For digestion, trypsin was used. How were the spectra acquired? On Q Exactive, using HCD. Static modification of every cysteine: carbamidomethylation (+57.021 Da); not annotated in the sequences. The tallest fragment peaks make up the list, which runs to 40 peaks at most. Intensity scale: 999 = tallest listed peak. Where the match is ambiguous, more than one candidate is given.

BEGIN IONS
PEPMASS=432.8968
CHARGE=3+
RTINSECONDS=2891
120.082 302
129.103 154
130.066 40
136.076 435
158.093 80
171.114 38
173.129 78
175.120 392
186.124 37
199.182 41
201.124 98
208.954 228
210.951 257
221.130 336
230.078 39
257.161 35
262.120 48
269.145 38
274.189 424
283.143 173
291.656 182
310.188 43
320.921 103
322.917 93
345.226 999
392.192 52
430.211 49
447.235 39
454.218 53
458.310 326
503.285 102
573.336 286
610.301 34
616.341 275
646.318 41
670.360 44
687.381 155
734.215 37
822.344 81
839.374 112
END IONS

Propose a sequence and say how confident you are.
GKNFYNDLAVR (very strong, 98%)

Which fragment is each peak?
imm. F (120.082), imm. Y (136.076), y1-NH3 (158.093), internal AV (171.114), y1 (175.120), b2 (186.124), internal ND (230.078), y2-NH3 (257.161), internal NF (262.120), y2 (274.189), b3-NH3 (283.143), y3 (345.226), b4-NH3 (430.211), b4 (447.235), y4 (458.310), y5 (573.336), b5 (610.301), y6-NH3 (670.360), y6 (687.381), b7-NH3 (822.344), b7 (839.374)

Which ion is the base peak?
The peak at m/z 345.226 belongs to y3, i.e. the last 3 residues (AVR), charge 1+.

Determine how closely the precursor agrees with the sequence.
That is an error of +4.9 ppm, since the calculated m/z is 432.8947.